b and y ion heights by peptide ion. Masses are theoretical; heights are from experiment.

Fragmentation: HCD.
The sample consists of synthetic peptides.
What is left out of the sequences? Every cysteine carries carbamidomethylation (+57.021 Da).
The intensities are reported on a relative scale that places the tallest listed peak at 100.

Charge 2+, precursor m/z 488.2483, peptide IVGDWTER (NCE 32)
-----
175.119|4.00 (y1)
213.160|13.00 (b2)
405.209|3.00 (y3)
591.289|24.00 (y4)
706.315|4.00 (y5)
763.337|100.00 (y6)
862.405|25.00 (y7)
-----

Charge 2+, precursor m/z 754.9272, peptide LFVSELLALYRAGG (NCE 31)
-----
133.061|1.00 (y2)
204.098|3.00 (y3)
261.160|100.00 (b2)
360.199|18.99 (y4)
447.260|5.00 (b4)
523.262|46.00 (y5)
576.303|10.00 (b5)
636.346|45.00 (y6)
689.387|11.00 (b6)
707.383|85.99 (y7)
802.471|3.00 (b7)
820.468|58.98 (y8)
873.508|4.00 (b8)
933.552|32.01 (y9)
1062.594|14.00 (y10)
1149.626|50.00 (y11)
1248.695|24.00 (y12)
1305.757|2.00 (b11)
1395.763|2.00 (y13)
-----

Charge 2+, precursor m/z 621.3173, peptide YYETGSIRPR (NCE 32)
-----
175.119|18.99 (y1)
272.172|47.00 (y2)
327.134|68.99 (b2)
343.209|10.00 (y6²⁺)
393.733|100.00 (y7²⁺)
428.273|8.00 (y3)
456.177|21.00 (b3)
458.254|50.98 (y8²⁺)
539.786|77.98 (y9²⁺)
541.357|5.00 (y4)
628.389|8.00 (y5)
685.410|37.99 (y6)
786.458|54.98 (y7)
915.501|66.02 (y8)
970.463|30.00 (b8)
1067.516|12.00 (b9)
1078.564|9.00 (y9)
-----

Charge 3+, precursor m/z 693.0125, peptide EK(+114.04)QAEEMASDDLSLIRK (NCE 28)
-----
147.113|87.01 (y1)
303.214|21.00 (y2)
308.711|8.00 (y5²⁺)
365.253|26.00 (y6²⁺)
372.188|32.01 (b2)
415.188|6.00 (b6²⁺)
416.298|22.00 (y3)
422.766|17.00 (y7²⁺)
480.280|14.00 (y8²⁺)
480.708|8.00 (b7²⁺)
500.246|27.00 (b3)
516.227|10.00 (b8²⁺)
523.796|39.99 (y9²⁺)
529.382|20.00 (y4)
559.314|31.01 (y10²⁺)
571.283|18.99 (b4)
616.414|91.99 (y5)
617.256|6.00 (b10²⁺)
624.834|36.01 (y11²⁺)
689.356|43.99 (y12²⁺)
700.326|7.00 (b5)
729.498|36.01 (y6)
753.877|47.00 (y13²⁺)
789.396|100.00 (y14²⁺)
829.369|29.00 (b6)
853.425|96.00 (y15²⁺)
959.552|37.99 (y8)
960.409|31.01 (b7)
974.494|9.00 (y16²⁺)
1046.584|58.98 (y9)
1117.621|31.01 (y10)
1248.662|9.00 (y11)
-----

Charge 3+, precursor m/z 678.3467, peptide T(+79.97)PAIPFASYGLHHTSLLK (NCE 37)
-----
147.113|64.99 (y1)
187.144|10.00 (y3²⁺)
260.197|38.99 (y2)
279.074|31.01 (b2)
349.713|6.00 (y6²⁺)
350.111|23.00 (b3)
373.281|4.00 (y3)
418.243|12.00 (y7²⁺)
460.313|18.01 (y4)
503.296|6.00 (y9²⁺)
561.361|23.00 (y5)
584.827|9.00 (y10²⁺)
628.343|21.00 (y11²⁺)
663.862|40.99 (y12²⁺)
698.420|60.01 (y6)
737.396|34.01 (y13²⁺)
785.922|100.00 (y14²⁺)
835.478|49.00 (y7)
842.464|13.00 (y15²⁺)
948.562|10.00 (y8)
1005.584|43.99 (y9)
1168.647|26.00 (y10)
1255.679|32.01 (y11)
1326.716|35.01 (y12)
1473.785|12.00 (y13)
1570.838|9.00 (y14)
-----

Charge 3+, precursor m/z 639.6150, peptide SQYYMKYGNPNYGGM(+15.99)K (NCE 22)
-----
216.098|37.99 (b2)
379.161|8.00 (b3)
391.679|20.00 (y7²⁺)
408.191|3.00 (y4)
448.700|1.00 (y8²⁺)
542.225|2.00 (b4)
568.247|3.00 (b9²⁺)
571.254|3.00 (y5)
622.790|4.00 (y11²⁺)
673.265|1.00 (b5)
685.297|2.00 (y6)
688.310|12.00 (y12²⁺)
769.842|30.00 (y13²⁺)
782.350|12.00 (y7)
851.374|100.00 (y14²⁺)
953.415|2.00 (y9)
1116.478|1.00 (y10)
1135.488|5.00 (b9)
-----